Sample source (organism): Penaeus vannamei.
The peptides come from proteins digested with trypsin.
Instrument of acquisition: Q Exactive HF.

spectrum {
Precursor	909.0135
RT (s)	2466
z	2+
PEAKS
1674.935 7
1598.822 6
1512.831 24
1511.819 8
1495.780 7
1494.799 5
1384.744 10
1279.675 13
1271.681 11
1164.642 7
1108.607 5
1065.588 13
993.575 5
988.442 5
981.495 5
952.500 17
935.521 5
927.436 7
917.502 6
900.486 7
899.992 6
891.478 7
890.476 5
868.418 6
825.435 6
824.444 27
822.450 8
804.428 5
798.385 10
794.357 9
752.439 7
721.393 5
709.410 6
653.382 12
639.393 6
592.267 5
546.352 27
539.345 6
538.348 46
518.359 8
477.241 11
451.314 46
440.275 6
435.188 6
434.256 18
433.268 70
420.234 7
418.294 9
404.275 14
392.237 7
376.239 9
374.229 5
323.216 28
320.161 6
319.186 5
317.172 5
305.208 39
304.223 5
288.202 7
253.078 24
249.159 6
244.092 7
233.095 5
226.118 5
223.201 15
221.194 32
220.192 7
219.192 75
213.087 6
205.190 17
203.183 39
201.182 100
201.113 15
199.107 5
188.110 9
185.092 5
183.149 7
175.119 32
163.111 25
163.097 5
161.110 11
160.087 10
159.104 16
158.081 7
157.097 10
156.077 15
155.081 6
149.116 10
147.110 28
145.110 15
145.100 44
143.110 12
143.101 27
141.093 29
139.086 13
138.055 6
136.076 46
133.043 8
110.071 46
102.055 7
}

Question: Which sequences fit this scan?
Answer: [+304.2054]-QIYDQLVDSK[+304.2054]
Est. probability: 99%

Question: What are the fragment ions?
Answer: 136.076: imm. Y | 433.268: b1 | 451.314: y1 | 518.359: a2 | 538.348: y2 | 546.352: b2 | 653.382: y3 | 709.410: b3 | 752.439: y4 | 824.444: b4 | 899.992: precursor-H2O++ | 900.486: precursor-NH3++ | 952.500: b5 | 993.575: y6 | 1065.588: b6 | 1108.607: y7 | 1164.642: b7 | 1271.681: y8 | 1279.675: b8 | 1384.744: y9